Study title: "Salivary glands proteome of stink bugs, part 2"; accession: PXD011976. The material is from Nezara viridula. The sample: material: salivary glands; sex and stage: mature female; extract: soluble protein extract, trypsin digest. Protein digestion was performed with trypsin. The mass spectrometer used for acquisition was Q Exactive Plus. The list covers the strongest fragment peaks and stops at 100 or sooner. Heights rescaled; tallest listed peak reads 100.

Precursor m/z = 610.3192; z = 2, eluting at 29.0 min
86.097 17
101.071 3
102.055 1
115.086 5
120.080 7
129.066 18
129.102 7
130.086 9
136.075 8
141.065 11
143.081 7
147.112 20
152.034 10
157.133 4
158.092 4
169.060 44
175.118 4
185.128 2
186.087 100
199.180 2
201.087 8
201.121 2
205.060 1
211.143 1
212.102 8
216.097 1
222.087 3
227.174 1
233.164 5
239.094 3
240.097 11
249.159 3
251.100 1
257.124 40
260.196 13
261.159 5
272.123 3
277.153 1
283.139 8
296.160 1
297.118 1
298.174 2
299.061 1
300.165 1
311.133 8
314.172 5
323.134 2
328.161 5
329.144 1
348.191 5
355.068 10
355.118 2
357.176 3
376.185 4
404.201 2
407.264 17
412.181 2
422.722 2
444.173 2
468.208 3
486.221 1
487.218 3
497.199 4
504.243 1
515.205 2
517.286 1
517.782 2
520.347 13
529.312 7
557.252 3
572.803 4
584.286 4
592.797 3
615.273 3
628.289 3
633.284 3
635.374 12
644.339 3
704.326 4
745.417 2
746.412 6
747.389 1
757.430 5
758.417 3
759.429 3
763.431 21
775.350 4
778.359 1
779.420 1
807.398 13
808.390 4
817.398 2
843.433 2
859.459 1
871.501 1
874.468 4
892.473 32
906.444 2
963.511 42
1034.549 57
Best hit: GQAAEQDLFIK
Reliability: high, 99%
Modifications: none
Calculated mass: 1218.6245 Da
Error: -0.5 ppm
Share of listed intensity explained: 71%
Cleavages seen: 9 of 10
Protein match: Fructose-bisphosphate aldolase (NEZAVI_LOCUS7784, A0A9P0H9V5)
Organism: Nezara viridula
Observed mass: 1218.624 Da
Residues whose order the peaks leave open: G1-Q2
Fragment ions:
* 147.112 = y1
* 260.196 = y2
* 407.264 = y3
* 520.347 = y4
* 635.374 = y5
* 763.431 = y6
* 892.473 = y7
* 963.511 = y8
* 1034.549 = y9
* 517.782 = y9++
* 186.087 = b2
* 257.124 = b3
* 328.161 = b4
* 129.102 = y1-H2O
* 130.086 = y1-NH3
* 745.417 = y6-H2O
* 746.412 = y6-NH3
* 874.468 = y7-H2O
* 572.803 = y10-H2O++
* 169.060 = b2-NH3
* 240.097 = b3-NH3
* 311.133 = b4-NH3
* 158.092 = a2
* 300.165 = a4
* 115.086 = internal-AA-CO
* 143.081 = internal-AA
* 201.087 = internal-AE
* 233.164 = internal-LF-CO
* 261.159 = internal-LF
* 272.123 = internal-AAE
* 329.144 = internal-AEQ
* 357.176 = internal-QDL
* 376.185 = internal-DLF
* 444.173 = internal-AEQD
* 486.221 = internal-EQDL
* 504.243 = internal-QDLF
* 86.097 = imm(L/I)
* 101.071 = imm(Q)
* 102.055 = imm(E)
* 120.080 = imm(F)